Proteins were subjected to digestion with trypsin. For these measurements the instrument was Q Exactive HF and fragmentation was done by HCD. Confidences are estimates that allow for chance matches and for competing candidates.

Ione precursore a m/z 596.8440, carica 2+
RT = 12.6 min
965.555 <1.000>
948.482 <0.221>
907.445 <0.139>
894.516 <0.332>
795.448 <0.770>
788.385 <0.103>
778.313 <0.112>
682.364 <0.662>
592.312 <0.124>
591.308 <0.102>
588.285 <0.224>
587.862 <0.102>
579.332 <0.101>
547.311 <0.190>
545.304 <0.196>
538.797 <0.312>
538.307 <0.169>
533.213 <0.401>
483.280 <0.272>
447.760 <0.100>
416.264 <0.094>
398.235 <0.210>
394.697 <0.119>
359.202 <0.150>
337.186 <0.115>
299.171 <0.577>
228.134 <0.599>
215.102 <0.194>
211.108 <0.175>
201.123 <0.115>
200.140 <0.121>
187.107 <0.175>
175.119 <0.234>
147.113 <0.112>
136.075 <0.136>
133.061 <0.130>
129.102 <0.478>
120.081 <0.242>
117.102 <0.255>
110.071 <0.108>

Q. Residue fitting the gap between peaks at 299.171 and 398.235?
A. The distance between the peaks is 99.064, which fits the residue mass of valine (V), 99.068.

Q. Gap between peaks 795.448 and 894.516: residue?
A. The gap comes to 99.068. The residue that fits is valine (V), residue mass 99.068.

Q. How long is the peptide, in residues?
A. It contains 10 residues.

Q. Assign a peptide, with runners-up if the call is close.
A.
#1 VQAVIHEIQR (prob. 0.99)

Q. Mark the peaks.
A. imm H = 110.071, y1 = 175.119, a2 = 200.140, b2-NH3 = 211.108, b2 = 228.134, b3 = 299.171, b4 = 398.235, y3 = 416.264, y7++ = 447.760, y8++ = 483.280, y9-H2O++ = 538.307, y9-NH3++ = 538.797, y4 = 545.304, y9++ = 547.311, y5 = 682.364, y6 = 795.448, y7 = 894.516, y8 = 965.555

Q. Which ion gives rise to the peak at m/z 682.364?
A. It is y5 at m/z 682.364: the last 5 residues (HEIQR), charge 1+.

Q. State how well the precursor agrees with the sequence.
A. The deviation from the calculated m/z of 596.8435 is +0.9 ppm.

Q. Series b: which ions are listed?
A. b2, b3 and b4.